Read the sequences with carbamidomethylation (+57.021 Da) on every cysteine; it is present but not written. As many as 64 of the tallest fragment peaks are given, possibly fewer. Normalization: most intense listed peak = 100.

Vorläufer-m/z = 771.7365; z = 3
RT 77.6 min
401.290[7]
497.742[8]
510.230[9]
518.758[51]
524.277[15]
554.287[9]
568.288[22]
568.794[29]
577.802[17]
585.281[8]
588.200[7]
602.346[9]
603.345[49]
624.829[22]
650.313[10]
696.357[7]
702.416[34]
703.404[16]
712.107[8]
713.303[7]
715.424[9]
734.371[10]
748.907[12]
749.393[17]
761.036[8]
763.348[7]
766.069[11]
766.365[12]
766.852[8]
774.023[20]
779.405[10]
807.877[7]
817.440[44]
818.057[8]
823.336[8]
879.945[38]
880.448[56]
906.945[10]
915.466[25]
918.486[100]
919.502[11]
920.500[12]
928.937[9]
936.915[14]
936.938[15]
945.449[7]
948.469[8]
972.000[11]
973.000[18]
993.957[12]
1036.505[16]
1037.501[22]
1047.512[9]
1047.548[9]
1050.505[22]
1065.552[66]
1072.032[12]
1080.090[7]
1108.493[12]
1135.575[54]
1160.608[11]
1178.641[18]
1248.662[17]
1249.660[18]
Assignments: {"y8": 918.486, "y9": 1065.552, "b10": 1135.575, "b9^2": 518.758, "y5": 603.345, "y7": 817.440, "y6": 702.416, "b10^2 iso1": 568.794, "b10^2": 568.288, "b11^2": 624.829, "y10": 1178.641, "b11 iso1": 1249.660, "b11": 1248.662, "b9": 1036.505, "y9-H2O^2": 524.277, "precursor-NH3^3": 766.069, "y9-H2O": 1047.548, "b17-NH3^2": 948.469, "y3": 401.290}
Suggested sequence: ENILHVSENVIFTDVN[+0.9840]SILR (85%)
PTMs: deamidation on N16 | Precursor error: -5.9 ppm | Share of listed intensity explained: 50% | Protein's organism: Homo sapiens

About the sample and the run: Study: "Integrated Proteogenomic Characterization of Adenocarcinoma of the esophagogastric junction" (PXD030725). Species of origin: Homo sapiens. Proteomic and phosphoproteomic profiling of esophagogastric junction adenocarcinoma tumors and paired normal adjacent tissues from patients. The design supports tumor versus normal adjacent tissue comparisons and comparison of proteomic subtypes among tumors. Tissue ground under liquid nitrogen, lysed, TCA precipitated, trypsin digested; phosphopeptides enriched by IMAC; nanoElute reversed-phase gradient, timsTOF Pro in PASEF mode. Conditions of this sample: material: esophagogastric junction tissue. Enzyme used for proteolysis: trypsin.